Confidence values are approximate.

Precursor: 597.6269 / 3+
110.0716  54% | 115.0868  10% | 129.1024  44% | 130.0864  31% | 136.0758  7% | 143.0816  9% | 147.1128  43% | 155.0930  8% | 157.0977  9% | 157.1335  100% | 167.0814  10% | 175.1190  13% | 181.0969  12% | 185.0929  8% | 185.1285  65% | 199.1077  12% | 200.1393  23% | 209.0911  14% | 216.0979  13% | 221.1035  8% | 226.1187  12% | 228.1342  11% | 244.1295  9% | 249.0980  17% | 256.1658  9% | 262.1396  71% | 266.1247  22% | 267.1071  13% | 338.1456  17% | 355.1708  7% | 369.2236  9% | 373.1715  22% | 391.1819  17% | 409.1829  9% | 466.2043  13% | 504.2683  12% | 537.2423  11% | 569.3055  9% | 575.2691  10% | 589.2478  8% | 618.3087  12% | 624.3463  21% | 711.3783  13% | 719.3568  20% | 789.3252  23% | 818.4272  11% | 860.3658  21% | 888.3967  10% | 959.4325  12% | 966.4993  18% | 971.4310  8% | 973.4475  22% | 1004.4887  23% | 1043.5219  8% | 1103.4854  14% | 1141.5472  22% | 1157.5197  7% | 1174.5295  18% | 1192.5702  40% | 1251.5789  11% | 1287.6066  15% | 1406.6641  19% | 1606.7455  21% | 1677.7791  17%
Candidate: LAAEHQHGEVTNLEDK [99%]
Molecular formula: C75H119N23O28 | Precursor mass error: -0.3 ppm | Intensity explained: 68% | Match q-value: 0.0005 | Precursor neutral mass: 1789.859 Da | Order not shown by the fragments: H5-Q6, G8-E9
Assignments:
110.0716: imm H
115.0868: internal AA-CO
129.1024: y1-H2O
130.0864: y1-NH3
143.0816: internal AA
147.1128: y1
157.1335: a2
185.1285: b2
200.1393: internal NL-CO
216.0979: internal TN
228.1342: internal NL
244.1295: y2-H2O
249.0980: internal EH-H2O
256.1658: b3
262.1396: y2
266.1247: internal HQ
267.1071: internal EH
338.1456: internal AEH
373.1715: y3-H2O
391.1819: y3
409.1829: internal AAEH
466.2043: internal AEHQ
504.2683: y4
618.3087: y5
719.3568: y6
818.4272: y7
973.4475: b9
1004.4887: y9
1141.5472: y10
1287.6066: b12
1406.6641: y12
1606.7455: y14
1677.7791: y15

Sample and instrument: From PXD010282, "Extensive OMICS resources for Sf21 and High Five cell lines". Organisms in this study: Spodoptera frugiperda and Trichoplusia ni. Cleaved with trypsin. Note that fragments of known charge are reported as if singly charged.